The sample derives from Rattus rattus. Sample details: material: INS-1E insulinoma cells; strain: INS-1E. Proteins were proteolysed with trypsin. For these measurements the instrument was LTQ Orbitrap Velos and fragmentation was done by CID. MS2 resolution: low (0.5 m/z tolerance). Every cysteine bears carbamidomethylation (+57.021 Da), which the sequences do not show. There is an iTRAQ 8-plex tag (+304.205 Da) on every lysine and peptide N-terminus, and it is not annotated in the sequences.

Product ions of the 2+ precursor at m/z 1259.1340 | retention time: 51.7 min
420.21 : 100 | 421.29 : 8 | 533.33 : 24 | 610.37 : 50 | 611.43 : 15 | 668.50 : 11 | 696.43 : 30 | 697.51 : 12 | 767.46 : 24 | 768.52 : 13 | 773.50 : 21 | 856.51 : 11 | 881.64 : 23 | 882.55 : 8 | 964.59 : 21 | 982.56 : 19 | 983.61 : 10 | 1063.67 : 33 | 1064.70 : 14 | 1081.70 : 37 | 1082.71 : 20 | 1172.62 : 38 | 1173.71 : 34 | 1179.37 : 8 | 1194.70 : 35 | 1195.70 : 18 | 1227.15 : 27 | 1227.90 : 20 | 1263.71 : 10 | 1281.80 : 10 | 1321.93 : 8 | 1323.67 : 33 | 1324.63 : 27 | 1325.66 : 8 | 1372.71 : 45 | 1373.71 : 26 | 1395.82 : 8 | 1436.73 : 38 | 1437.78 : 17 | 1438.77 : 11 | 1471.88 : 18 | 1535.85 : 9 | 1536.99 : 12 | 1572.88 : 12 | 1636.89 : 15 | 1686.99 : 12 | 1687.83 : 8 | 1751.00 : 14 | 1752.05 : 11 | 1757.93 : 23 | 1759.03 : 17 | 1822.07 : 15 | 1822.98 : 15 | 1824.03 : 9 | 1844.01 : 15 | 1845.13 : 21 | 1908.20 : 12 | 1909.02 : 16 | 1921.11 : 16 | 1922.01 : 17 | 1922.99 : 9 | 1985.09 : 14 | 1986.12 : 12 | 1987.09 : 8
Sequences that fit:
#1 DLYANTVLSGGTTM(+15.99)YPGIAD(-18.01)R, 80%
Peak identities:
420.21,b1
421.29,b1 isotope
533.33,b2
610.37,y6
611.43,y6 isotope
668.50,a3
696.43,b3
697.51,b3 isotope
767.46,b4
773.50,y7
881.64,b5
882.55,b5 isotope
964.59,b6-18
982.56,b6
983.61,b6 isotope
1063.67,b7-18
1064.70,b7-18 isotope
1081.70,b7
1082.71,b7 isotope
1194.70,b8
1195.70,b8 isotope
1263.71,b9-18
1281.80,b9
1321.93,b10-17
1323.67,y13
1324.63,y13 isotope
1395.82,b11
1436.73,y14
1437.78,y14 isotope
1535.85,y15
1636.89,y16
1751.00,y17
1752.05,y17 isotope
1822.07,y18
1822.98,y18 isotope
1985.09,y19
1986.12,y19 isotope